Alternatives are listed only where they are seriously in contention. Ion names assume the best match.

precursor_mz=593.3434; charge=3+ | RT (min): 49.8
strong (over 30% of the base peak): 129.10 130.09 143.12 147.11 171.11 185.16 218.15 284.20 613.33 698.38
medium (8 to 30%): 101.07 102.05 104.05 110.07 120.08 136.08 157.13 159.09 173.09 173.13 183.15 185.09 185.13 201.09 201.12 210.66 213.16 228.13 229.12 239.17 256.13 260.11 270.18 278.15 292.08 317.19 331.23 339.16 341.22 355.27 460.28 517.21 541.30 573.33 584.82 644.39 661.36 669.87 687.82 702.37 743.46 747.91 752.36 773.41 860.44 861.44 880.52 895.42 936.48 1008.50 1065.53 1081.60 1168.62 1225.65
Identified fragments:
| m/z | ion |
|---|---|
| 185.16 | int IV-CO |
| 171.11 | b2 |
| 147.11 | y1 |
| 143.12 | a2 |
| 129.10 | y1-H2O |
| 284.20 | b3 |
| 130.09 | y1-NH3 |
| 698.38 | y15^2 |
| 613.33 | y13^2 |
| 218.15 | y2 |
| 213.16 | int IV |
| 644.39 | y6 |
| 747.91 | y16^2 |
| 201.12 | y2-NH3 |
| 110.07 | imm H |
| 331.23 | y3 |
| 1225.65 | y13 |
| 270.18 | int IVG |
| 743.46 | y7 |
| 102.05 | imm E |
| 185.13 | int AI |
| 669.87 | y14^2 |
| 228.13 | int GLG |
| 157.13 | int AI-CO |
| 341.22 | int AIVG |
| 584.82 | y12^2 |
| 1081.60 | y11 |
| 460.28 | y4 |
| 541.30 | y11^2 |
| 1168.62 | y12 |
| 880.52 | y8 |
Proposed sequence: VAIVGLGSGGSHVAIELAK (prob. 0.99)
Modified residues: none | Molecular formula: C79H136N22O24 | Theoretical neutral mass: 1777.0098 Da | Share of listed intensity explained: 70% | Measured neutral mass: 1777.008 Da | Order taken from the database: V1-A2, G9-S11, A14-I15
Another precursor seems to contribute: MQEQLSSLSAELNQAK (3+, m/z 592.96): b2 260.11, b4 517.21, y6 702.37, y7 773.41, y8 860.44

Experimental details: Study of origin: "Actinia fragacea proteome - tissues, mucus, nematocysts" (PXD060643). Species of origin: Actinia fragacea. Sample conditions: extract: SDT buffer protein extract, trypsin digest. For digestion, trypsin was used. These are HCD spectra acquired on Q Exactive HF.